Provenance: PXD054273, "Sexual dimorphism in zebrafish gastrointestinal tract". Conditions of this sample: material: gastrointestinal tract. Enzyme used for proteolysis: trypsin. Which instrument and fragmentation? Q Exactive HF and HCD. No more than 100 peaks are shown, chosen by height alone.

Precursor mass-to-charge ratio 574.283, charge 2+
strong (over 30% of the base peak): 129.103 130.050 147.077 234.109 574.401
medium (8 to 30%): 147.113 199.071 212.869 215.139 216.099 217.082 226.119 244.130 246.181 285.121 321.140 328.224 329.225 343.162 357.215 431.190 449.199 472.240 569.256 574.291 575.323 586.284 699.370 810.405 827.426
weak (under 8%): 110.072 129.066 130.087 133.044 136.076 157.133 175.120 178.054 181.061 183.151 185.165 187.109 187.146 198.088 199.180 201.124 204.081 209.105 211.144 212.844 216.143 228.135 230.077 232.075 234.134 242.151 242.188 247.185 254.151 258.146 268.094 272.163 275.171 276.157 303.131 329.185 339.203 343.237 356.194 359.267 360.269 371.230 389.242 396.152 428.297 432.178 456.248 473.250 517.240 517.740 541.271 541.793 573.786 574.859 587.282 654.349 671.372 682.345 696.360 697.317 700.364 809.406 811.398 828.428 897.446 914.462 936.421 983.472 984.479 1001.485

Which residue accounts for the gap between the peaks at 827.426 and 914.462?
The spacing of 87.036 matches serine (S), whose residue mass is 87.032.

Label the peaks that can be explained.
147.08 [y1]; 234.11 [y2]; 321.14 [y3]; 449.20 [y4]; 244.13 [b2]; 357.22 [b3]; 472.24 [b4]; 586.28 [b5]; 699.37 [b6]; 827.43 [b7]; 914.46 [b8]; 1001.49 [b9]; 129.07 [y1-H2O]; 130.05 [y1-NH3]; 216.10 [y2-H2O]; 217.08 [y2-NH3]; 303.13 [y3-H2O]; 431.19 [y4-H2O]; 432.18 [y4-NH3]; 226.12 [b2-H2O]; 339.20 [b3-H2O]; 569.26 [b5-NH3]; 682.35 [b6-NH3]; 809.41 [b7-H2O]; 810.41 [b7-NH3]; 983.47 [b9-H2O]; 671.37 [a6]; 228.14 [int NI]; 230.08 [int DN]; 242.15 [int IQ]; 242.19 [int KI]; 329.19 [int IQS]; 343.16 [int IDN]; 356.19 [int NIQ]; 456.25 [int IDNI]; 828.43 [b7 isotope]; 984.48 [b9-H2O isotope]

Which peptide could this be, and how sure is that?
DKIDNIQSSQ
Confidence: secure
Alternative assignments: none

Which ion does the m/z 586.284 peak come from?
The peak at m/z 586.284 is b5: the first 5 residues (DKIDN), charge 1+.

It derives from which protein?
Myxovirus (Influenza virus) resistance G isoform X1 (mxg, A0A8M3APM4), residues 497 to 506.

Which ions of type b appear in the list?
b2, b3, b4, b5, b6, b7, b8 and b9.

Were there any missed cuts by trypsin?
1 left uncut: after K2.